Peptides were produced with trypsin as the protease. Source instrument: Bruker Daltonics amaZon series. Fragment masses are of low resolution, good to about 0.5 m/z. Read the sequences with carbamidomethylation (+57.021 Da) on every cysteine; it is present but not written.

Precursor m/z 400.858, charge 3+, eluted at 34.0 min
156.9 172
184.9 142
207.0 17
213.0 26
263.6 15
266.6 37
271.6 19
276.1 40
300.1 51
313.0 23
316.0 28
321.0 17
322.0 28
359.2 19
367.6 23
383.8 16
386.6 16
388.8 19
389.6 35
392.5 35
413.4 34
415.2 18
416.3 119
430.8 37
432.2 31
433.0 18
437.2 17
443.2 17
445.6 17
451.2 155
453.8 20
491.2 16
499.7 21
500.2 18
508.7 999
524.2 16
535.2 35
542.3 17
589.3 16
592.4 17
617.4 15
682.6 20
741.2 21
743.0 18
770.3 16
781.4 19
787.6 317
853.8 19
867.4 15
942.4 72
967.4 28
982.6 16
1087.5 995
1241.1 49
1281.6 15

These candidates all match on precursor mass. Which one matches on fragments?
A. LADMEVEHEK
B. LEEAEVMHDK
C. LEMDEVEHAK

Answer: A
Per candidate, the matched b and y ions number 13 for A, 3 for B and 1 for C.

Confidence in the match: near certain, 99%
Peak annotations: 156.9 a2; 184.9 b2; 276.1 y2; 300.1 b3; 413.4 y3; 451.2 y7++; 499.7 y8-H2O++; 508.7 y8++; 535.2 y9-H2O++; 1087.5 y9